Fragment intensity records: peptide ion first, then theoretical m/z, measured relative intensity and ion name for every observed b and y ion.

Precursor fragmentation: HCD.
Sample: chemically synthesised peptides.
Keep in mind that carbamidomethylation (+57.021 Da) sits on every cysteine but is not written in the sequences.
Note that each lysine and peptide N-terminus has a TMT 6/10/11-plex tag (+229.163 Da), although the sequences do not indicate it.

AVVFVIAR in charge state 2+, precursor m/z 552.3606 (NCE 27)
175.119; 1000 [y1]
246.156; 50 [y2]
301.207; 360 [b1]
400.276; 260 [b2]
499.344; 240 [b3]
605.377; 150 [y5]
646.413; 290 [b4]
704.445; 170 [y6]
745.481; 580 [b5]
803.514; 240 [y7]
858.565; 310 [b6]
929.602; 290 [b7]

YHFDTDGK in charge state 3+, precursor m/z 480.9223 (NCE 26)
265.650; 1000 [b2^2]
325.190; 62 [y4^2]
339.184; 562 [b3^2]
376.276; 62 [y1]
396.698; 594 [b4^2]
433.297; 375 [y2]
447.221; 156 [b5^2]
456.237; 94 [y6^2]
504.735; 281 [b6^2]
524.767; 62 [y7^2]
530.292; 469 [b2]
548.324; 281 [y3]
649.372; 438 [y4]
764.399; 531 [y5]
911.467; 250 [y6]

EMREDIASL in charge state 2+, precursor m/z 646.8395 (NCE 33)
132.102; 60 [y1]
219.134; 180 [y2]
290.171; 20 [y3]
359.213; 80 [b1]
388.202; 50 [b4^2]
445.716; 1000 [b5^2]
490.253; 20 [b2]
502.258; 160 [b6^2]
537.776; 310 [b7^2]
581.292; 320 [b8^2]
890.424; 30 [b5]
934.466; 90 [y8]
1003.508; 20 [b6]
1074.545; 50 [b7]

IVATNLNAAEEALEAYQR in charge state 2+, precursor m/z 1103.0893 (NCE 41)
175.119; 290 [y1]
303.178; 50 [y2]
343.254; 1000 [b1]
442.323; 590 [b2]
466.241; 70 [y3]
513.360; 340 [b3]
537.278; 350 [y4]
614.407; 180 [b4]
666.321; 40 [y5]
728.450; 280 [b5]
779.405; 40 [y6]
841.534; 110 [b6]
850.442; 190 [y7]
955.577; 90 [b7]
979.484; 110 [y8]
1026.615; 60 [b8]
1097.652; 40 [b9]
1108.527; 30 [y9]
1179.564; 40 [y10]
1226.694; 20 [b10]
1250.601; 50 [y11]
1364.644; 50 [y12]
1477.728; 20 [y13]
1591.771; 20 [y14]
1692.819; 20 [y15]
1763.856; 10 [y16]

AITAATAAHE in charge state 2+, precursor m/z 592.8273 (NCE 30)
285.119; 1000 [y2]
301.207; 100 [b1]
356.156; 180 [y3]
414.291; 90 [b2]
427.194; 60 [y4]
515.339; 50 [b3]
519.301; 80 [b9^2]
528.241; 30 [y5]
586.376; 80 [b4]
657.413; 130 [b5]
758.461; 120 [b6]
829.498; 170 [b7]
900.535; 340 [b8]